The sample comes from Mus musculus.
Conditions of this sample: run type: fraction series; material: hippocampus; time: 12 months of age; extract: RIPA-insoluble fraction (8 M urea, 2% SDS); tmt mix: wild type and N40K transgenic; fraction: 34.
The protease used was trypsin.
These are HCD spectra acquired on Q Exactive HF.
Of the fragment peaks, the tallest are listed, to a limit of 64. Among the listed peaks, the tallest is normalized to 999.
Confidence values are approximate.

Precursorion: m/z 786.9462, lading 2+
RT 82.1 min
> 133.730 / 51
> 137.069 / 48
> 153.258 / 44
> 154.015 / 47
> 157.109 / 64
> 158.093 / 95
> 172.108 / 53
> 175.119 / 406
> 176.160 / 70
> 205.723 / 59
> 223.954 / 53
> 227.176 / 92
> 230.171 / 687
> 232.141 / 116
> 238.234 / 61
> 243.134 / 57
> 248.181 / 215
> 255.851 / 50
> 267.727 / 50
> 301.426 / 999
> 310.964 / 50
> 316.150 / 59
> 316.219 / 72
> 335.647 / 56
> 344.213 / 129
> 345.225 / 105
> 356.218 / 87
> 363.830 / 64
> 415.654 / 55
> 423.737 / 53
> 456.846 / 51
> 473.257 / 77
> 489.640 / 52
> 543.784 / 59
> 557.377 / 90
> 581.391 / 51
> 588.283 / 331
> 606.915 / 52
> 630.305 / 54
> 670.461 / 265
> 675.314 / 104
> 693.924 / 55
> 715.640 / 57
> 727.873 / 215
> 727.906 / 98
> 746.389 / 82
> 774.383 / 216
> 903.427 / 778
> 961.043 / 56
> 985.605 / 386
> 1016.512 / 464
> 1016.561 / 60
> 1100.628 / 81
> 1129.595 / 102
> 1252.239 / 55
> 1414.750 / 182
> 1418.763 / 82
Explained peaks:
ion	m/z
y1 +R	175.119
y2 +G	232.141
y3 +L	345.225
y5 +LV	557.377
y6 +L	670.461
y9 +SVE	985.605
y10 +D	1100.628
b1 +(tmt)-N	344.213
b2 +E	473.257
b3 +D	588.283
b4 +S	675.314
b5 +V	774.383
b6 +E	903.427
b7 +L	1016.512
b8 +L	1129.595
y1-H2O	157.109
y1-NH3	158.093
a1	316.219
a5	746.389
int LL	227.176
int EL	243.134
int SVE	316.150
int ELL	356.218
intact tag	230.171
First choice: (tmt)-NEDSVELLVLGR, almost certain, 99%
PTMs: a TMT 6/10/11-plex tag on the N-terminus
Theoretical neutral mass: 1571.8722 Da
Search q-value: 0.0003
Source protein: Immunoglobulin-like domain-containing receptor 2 (Ildr2, B5TVM2)
Protein positions: 172-183
Protein's organism: Mus musculus
Observed mass: 1571.878 Da